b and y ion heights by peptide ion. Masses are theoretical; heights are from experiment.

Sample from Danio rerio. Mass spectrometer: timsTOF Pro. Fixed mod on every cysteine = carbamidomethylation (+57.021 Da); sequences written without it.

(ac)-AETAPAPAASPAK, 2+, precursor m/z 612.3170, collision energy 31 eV
mass_to_charge=243.10, I=14, label=b2
mass_to_charge=315.20, I=20, label=y3
mass_to_charge=344.15, I=26, label=b3
mass_to_charge=402.23, I=24, label=y4
mass_to_charge=415.18, I=16, label=b4
mass_to_charge=473.27, I=18, label=y5
mass_to_charge=544.31, I=15, label=y6
mass_to_charge=641.36, I=74, label=y7
mass_to_charge=712.40, I=14, label=y8
mass_to_charge=809.45, I=100, label=y9
mass_to_charge=880.49, I=22, label=y10
mass_to_charge=981.54, I=14, label=y11

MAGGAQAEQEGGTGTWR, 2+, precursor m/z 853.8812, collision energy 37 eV
mass_to_charge=462.25, I=76, label=y3
mass_to_charge=519.27, I=39, label=y4
mass_to_charge=587.26, I=90, label=b7
mass_to_charge=620.32, I=56, label=y5
mass_to_charge=677.34, I=56, label=y6
mass_to_charge=716.30, I=77, label=b8
mass_to_charge=734.36, I=34, label=y7
mass_to_charge=844.36, I=100, label=b9
mass_to_charge=991.46, I=39, label=y9
mass_to_charge=1191.54, I=68, label=y11

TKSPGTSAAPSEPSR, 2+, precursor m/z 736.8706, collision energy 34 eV
mass_to_charge=230.15, I=12, label=b2
mass_to_charge=317.18, I=100, label=b3
mass_to_charge=359.20, I=88, label=y3
mass_to_charge=471.26, I=40, label=b5
mass_to_charge=488.25, I=43, label=y4
mass_to_charge=572.30, I=60, label=b6
mass_to_charge=575.28, I=12, label=y5
mass_to_charge=659.34, I=52, label=b7
mass_to_charge=672.33, I=38, label=y6
mass_to_charge=730.37, I=55, label=b8
mass_to_charge=743.37, I=14, label=y7
mass_to_charge=801.41, I=61, label=b9
mass_to_charge=814.41, I=26, label=y8
mass_to_charge=901.44, I=77, label=y9
mass_to_charge=1059.51, I=38, label=y11
mass_to_charge=1114.54, I=26, label=b12
mass_to_charge=1156.56, I=82, label=y12
mass_to_charge=1243.59, I=25, label=y13

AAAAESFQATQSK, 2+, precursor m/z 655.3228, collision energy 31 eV
mass_to_charge=285.16, I=85, label=b4
mass_to_charge=362.20, I=23, label=y3
mass_to_charge=414.20, I=60, label=b5
mass_to_charge=463.25, I=100, label=y4
mass_to_charge=501.23, I=40, label=b6
mass_to_charge=534.29, I=67, label=y5
mass_to_charge=648.30, I=42, label=b7
mass_to_charge=662.35, I=85, label=y6
mass_to_charge=776.36, I=62, label=b8
mass_to_charge=809.42, I=67, label=y7
mass_to_charge=847.39, I=40, label=b9
mass_to_charge=896.45, I=48, label=y8
mass_to_charge=1025.49, I=69, label=y9
mass_to_charge=1096.53, I=94, label=y10
mass_to_charge=1167.56, I=73, label=y11